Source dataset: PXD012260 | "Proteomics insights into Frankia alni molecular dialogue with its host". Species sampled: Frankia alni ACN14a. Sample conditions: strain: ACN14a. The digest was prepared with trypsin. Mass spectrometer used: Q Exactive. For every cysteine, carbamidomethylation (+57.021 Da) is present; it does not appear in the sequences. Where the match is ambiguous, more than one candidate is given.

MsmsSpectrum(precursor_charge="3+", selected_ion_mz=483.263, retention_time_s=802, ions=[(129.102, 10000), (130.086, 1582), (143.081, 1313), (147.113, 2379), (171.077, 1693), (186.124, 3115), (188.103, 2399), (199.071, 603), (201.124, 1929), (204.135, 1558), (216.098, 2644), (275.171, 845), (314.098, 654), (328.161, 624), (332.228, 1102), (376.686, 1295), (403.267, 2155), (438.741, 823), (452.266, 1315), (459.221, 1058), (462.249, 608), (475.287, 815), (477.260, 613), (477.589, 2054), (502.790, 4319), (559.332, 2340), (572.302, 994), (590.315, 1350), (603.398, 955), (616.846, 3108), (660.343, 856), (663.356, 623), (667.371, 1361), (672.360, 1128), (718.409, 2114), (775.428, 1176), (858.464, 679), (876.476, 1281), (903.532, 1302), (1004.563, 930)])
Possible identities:
1. NTDITGKDSLAGKK, more likely than not
2. KNTDITGKDSLAGK, less likely
More than one sequence is compatible with the scan.
Neutral mass: 1446.767 Da
Identified fragments (best match): y1 at 147.113 | y3 at 332.228 | y4 at 403.267 | y7 at 718.409 | y9 at 903.532 | y9^2 at 452.266 | y10^2 at 502.790 | y11^2 at 559.332 | y12^2 at 616.846 | y13^2 at 667.371 | b2 at 216.098 | y1-H2O at 129.102 | y1-NH3 at 130.086 | b2-NH3 at 199.071 | b3-NH3 at 314.098 | a2 at 188.103 | precursor-H2O^3 at 477.260 | precursor-NH3^3 at 477.589 | internal GK at 186.124 | internal SL at 201.124